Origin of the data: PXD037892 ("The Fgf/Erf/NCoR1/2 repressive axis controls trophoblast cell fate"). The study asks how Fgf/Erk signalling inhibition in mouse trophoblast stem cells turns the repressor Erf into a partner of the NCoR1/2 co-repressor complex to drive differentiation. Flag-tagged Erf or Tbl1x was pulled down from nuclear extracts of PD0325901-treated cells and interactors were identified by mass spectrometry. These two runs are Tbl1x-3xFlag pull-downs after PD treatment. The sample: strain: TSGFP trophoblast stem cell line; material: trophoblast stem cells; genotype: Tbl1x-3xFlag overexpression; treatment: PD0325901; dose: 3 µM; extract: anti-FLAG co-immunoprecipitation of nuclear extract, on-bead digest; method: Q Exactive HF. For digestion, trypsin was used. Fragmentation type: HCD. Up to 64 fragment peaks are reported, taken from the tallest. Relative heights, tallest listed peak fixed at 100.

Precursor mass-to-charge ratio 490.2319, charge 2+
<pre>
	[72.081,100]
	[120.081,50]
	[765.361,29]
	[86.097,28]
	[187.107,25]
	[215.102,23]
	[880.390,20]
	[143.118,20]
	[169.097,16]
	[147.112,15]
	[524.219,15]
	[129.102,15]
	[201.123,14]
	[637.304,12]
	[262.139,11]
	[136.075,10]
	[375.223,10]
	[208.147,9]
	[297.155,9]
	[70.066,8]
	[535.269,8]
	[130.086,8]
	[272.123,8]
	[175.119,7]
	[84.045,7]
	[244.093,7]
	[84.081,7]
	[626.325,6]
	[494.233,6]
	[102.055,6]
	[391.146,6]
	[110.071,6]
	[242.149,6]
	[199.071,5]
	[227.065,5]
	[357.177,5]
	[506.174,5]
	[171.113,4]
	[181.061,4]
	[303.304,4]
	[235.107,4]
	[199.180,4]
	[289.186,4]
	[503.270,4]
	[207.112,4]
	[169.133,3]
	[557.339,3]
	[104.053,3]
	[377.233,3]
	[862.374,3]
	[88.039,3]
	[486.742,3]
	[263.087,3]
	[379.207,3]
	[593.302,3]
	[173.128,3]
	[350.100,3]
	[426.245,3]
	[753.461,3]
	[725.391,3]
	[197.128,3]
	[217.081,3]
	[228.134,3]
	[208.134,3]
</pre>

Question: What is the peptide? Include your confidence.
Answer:
- VDGALC(mmts)LDK	0.99

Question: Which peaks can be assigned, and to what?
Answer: [(72.081, "Imm-V"), (84.081, "Imm-K-NH3"), (86.097, "Imm-L/I"), (88.039, "Imm-D"), (129.102, "y1-H2O+"), (130.086, "y1-NH3+"), (147.112, "y1+"), (187.107, "a2+"), (215.102, "b2+"), (242.149, "int. GAL"), (244.093, "int. DGA"), (262.139, "y2+"), (263.087, "int. LC(mmts)"), (272.123, "b3+"), (357.177, "int. DGAL"), (375.223, "y3+"), (391.146, "int. GALC(mmts)"), (524.219, "y4+"), (637.304, "y5+"), (765.361, "y7+"), (862.374, "y8-H2O+"), (880.390, "y8+")]

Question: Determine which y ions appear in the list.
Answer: y1, y2, y3, y4, y5, y7 and y8.

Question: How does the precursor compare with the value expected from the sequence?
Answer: The mass error is -2.2 ppm, as the calculated m/z is 490.2330.